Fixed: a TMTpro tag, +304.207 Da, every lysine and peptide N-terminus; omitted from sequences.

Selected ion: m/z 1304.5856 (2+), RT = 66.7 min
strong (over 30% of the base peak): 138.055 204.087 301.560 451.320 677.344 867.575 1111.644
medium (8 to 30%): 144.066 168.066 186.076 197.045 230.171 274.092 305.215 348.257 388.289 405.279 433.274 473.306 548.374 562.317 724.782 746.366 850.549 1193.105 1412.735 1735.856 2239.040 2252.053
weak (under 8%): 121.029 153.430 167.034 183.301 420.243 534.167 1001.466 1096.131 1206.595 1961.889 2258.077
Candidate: QEDS[Phospho]QGS[Phospho]GEDEDFIRK - 99%
Molecular formula: C90[13C]14H166N24[15N]4O45P2; Theoretical neutral mass: 2607.1388 Da; Precursor error: +6.8 ppm; Cleavages seen: 7 of 15; Precursor neutral mass: 2607.157 Da; Stretches of unproven order: S4-S7, G8-D10, E11-D12, F13-R15
Explained peaks: [(451.32, "y1"), (867.58, "y4"), (1111.64, "y6"), (1412.74, "y9"), (433.27, "b1"), (562.32, "b2"), (677.34, "b3"), (850.55, "y4-NH3"), (746.37, "b4-H3PO4"), (405.28, "a1"), (305.22, "tag ion")]

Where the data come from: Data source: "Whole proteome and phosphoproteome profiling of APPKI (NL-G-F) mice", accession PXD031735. Organism: Mus musculus. Brain proteome and phosphoproteome of APP knock-in (NL-G-F) mice were profiled with TMT labelling and compared with wild type controls to understand molecular changes in amyloid pathology. Conditions of this sample: material: brain. Digestion was done with trypsin. The peptide ions were fragmented by HCD; the mass spectrometer was Q Exactive HF.